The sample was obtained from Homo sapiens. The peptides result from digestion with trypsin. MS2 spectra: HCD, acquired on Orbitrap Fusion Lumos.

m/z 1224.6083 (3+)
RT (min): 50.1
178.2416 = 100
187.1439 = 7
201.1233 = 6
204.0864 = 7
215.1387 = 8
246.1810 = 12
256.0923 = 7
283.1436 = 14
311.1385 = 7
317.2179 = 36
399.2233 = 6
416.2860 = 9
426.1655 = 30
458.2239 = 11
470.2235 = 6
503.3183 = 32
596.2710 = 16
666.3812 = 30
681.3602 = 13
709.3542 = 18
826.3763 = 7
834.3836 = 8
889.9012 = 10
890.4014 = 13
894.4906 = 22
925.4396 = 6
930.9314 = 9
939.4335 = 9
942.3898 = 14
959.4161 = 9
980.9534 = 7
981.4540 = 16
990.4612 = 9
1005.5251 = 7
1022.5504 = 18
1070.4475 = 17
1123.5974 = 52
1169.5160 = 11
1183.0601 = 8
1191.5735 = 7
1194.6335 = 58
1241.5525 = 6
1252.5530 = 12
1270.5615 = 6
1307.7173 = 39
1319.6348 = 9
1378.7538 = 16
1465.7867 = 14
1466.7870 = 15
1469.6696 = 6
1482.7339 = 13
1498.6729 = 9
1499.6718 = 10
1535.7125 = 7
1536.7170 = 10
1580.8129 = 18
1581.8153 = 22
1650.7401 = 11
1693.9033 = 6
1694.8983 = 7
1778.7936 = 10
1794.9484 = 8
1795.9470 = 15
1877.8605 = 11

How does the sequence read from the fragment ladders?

With m/z 1224.6083 and charge 3+, the precursor has a neutral mass of 3670.803 Da.

From the C-terminus, the y series, with water plus one proton (19.018) as its origin:
y2 246.1810: +227.1632 = a mass that would fit K + V
y3 317.2179: +71.0369 = A
y4 416.2860: +99.0681 = V
y5 503.3183: +87.0323 = S
y6 666.3812: +163.0629 = Y
y? 894.4906: +228.1094 = a mass that would fit D + L/I, or E + V, or M + P
y? 1022.5504: +128.0598 = Q
y? 1123.5974: +101.0470 = T
y? 1194.6335: +71.0361 = A
y? 1307.7173: +113.0838 = L/I
y? 1378.7538: +71.0365 = A
y? 1465.7867: +87.0329 = S
y? 1580.8129: +115.0262 = D
y? 1693.9033: +113.0904 = L/I
y? 1794.9484: +101.0451 = T
How far from the last y ion to MH+? 1876.86 = a gap of unknown composition

b ions, from the N-terminus, starting at a proton (1.007):
b2 311.1385: +310.1312 = a mass that would fit F + Y
b3 426.1655: +115.0270 = D
b5 596.2710: +170.1055 = a mass that would fit A + V, or G + L/I
b6 709.3542: +113.0832 = L/I
b? 1191.5735: +482.2193 = a gap of unknown composition
b? 1319.6348: +128.0613 = Q
b? 1535.7125: +216.0777 = a mass that would fit C + L/I, or D + T, or E + S
b? 1650.7401: +115.0276 = D
b? 1778.7936: +128.0535 = Q
b? 1877.8605: +99.0669 = V

Reading, N- to C-terminus: [310.1312]D[170.1055]L[482.2193]Q[216.0777]DQVTLDSALATQ[228.1094]YSVA[227.1632] (unresolved stretches are given as masses). Each L may be isoleucine.

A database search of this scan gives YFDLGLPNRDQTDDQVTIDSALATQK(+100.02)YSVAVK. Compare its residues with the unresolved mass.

310.1312 Da is YF, whose residues add up to 310.132.
170.1055 Da is LG, whose residues add up to 170.106.
482.2193 Da is PNRD, whose residues add up to 482.224.
216.0777 Da is TD, whose residues add up to 216.075.
228.1094 Da is K(+100.02), whose residues add up to 228.111.
227.1632 Da is VK, whose residues add up to 227.163.
The whole peptide comes to 3670.800 Da, against 3670.803 measured.

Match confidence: good, 90%
Matched peaks:
187.14 int TI-CO
201.12 int VT
215.14 int TI
246.18 y2
283.14 a2
311.14 b2
317.22 y3
399.22 int DLGL
416.29 y4
426.17 b3
458.22 int TQK(+100.02)
503.32 y5
596.27 b5
666.38 y6
681.36 a6
709.35 b6
889.90 b15^2
890.40 b15^2 isotope
894.49 y7
939.43 b16^2
980.95 b17-H2O^2
981.45 b17-NH3^2
1005.53 y8-NH3
1022.55 y8
1123.60 y9
1191.57 b10
1194.63 y10
1307.72 y11
1319.63 b11
1378.75 y12
1465.79 y13
1466.79 y13 isotope
1535.71 b13
1536.72 b13 isotope
1580.81 y14
1581.82 y14 isotope
1650.74 b14
1693.90 y15
1694.90 y15 isotope
1778.79 b15
1794.95 y16
1795.95 y16 isotope
1877.86 b16